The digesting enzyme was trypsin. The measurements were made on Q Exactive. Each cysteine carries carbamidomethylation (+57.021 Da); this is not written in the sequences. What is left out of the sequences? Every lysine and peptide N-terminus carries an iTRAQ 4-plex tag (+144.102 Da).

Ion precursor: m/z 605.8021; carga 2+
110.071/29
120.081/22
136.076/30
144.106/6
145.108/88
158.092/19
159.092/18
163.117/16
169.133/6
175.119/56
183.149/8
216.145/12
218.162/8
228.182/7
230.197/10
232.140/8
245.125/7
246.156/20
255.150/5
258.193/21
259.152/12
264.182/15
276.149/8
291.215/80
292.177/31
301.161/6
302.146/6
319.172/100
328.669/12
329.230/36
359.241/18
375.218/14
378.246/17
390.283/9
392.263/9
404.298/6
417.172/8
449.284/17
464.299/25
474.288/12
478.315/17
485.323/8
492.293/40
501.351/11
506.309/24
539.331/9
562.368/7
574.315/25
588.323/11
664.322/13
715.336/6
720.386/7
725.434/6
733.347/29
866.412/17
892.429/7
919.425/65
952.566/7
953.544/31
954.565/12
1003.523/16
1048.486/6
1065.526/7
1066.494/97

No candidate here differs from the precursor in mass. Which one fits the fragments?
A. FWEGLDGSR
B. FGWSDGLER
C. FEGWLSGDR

A, i.e. FWEGLDGSR. Matches among the b and y ions: 7 for A, 3 for B and 4 for C.

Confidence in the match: 99%
Fragment ions: {"175.119": "y1", "319.172": "y3", "733.347": "y7", "919.425": "y8", "292.177": "b1", "664.322": "b4", "892.429": "b6", "158.092": "y1-NH3", "245.125": "y2-NH3", "301.161": "y3-H2O", "302.146": "y3-NH3", "417.172": "y4-NH3", "715.336": "y7-H2O", "264.182": "a1", "120.081": "imm(F)", "159.092": "imm(W)", "145.108": "cleaved tag"}